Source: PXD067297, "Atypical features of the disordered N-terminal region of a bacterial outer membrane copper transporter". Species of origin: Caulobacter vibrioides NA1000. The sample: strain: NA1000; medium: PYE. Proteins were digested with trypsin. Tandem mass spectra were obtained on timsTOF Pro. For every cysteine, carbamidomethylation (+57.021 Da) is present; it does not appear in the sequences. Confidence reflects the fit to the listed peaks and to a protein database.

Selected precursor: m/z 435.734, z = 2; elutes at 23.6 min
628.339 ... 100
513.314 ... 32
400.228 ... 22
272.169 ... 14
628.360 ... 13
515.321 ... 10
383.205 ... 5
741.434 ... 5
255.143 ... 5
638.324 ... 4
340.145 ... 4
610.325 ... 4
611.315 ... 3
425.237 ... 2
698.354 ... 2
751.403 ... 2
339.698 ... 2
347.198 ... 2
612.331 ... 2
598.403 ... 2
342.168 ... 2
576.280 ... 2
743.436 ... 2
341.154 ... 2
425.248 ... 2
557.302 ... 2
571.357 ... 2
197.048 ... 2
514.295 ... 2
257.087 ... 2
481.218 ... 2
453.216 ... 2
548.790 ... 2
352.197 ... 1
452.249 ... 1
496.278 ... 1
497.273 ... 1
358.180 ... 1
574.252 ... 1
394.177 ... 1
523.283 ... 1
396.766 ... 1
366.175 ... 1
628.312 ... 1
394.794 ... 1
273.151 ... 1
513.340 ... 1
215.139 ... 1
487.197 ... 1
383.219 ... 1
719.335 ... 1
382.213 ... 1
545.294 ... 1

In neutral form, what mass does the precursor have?
Applying (m/z − 1.00728) × 2 yields 869.453 Da.

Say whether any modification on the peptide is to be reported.
No, nothing to report.

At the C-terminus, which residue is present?
Arginine, symbol R.

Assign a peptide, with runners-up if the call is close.
#1 EIDLQPR: almost certain, 99%

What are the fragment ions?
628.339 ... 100 y5
513.314 ... 32 y4
400.228 ... 22 y3
272.169 ... 14 y2
628.360 ... 13 n/a
515.321 ... 10 n/a
383.205 ... 5 y3-NH3
741.434 ... 5 y6
255.143 ... 5 y2-NH3
638.324 ... 4 n/a
340.145 ... 4 b3-H2O
610.325 ... 4 y5-H2O
611.315 ... 3 y5-NH3
425.237 ... 2 n/a
698.354 ... 2 n/a
751.403 ... 2 n/a
339.698 ... 2 n/a
347.198 ... 2 n/a
612.331 ... 2 n/a
598.403 ... 2 n/a
342.168 ... 2 n/a
576.280 ... 2 n/a
743.436 ... 2 n/a
341.154 ... 2 n/a
425.248 ... 2 n/a
557.302 ... 2 n/a
571.357 ... 2 n/a
197.048 ... 2 n/a
514.295 ... 2 n/a
257.087 ... 2 n/a
481.218 ... 2 n/a
453.216 ... 2 n/a
548.790 ... 2 n/a
352.197 ... 1 n/a
452.249 ... 1 n/a
496.278 ... 1 n/a
497.273 ... 1 n/a
358.180 ... 1 n/a
574.252 ... 1 n/a
394.177 ... 1 n/a
523.283 ... 1 n/a
396.766 ... 1 n/a
366.175 ... 1 n/a
628.312 ... 1 n/a
394.794 ... 1 n/a
273.151 ... 1 n/a
513.340 ... 1 n/a
215.139 ... 1 a2
487.197 ... 1 n/a
383.219 ... 1 n/a
719.335 ... 1 n/a
382.213 ... 1 n/a
545.294 ... 1 n/a

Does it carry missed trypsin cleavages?
Zero missed sites.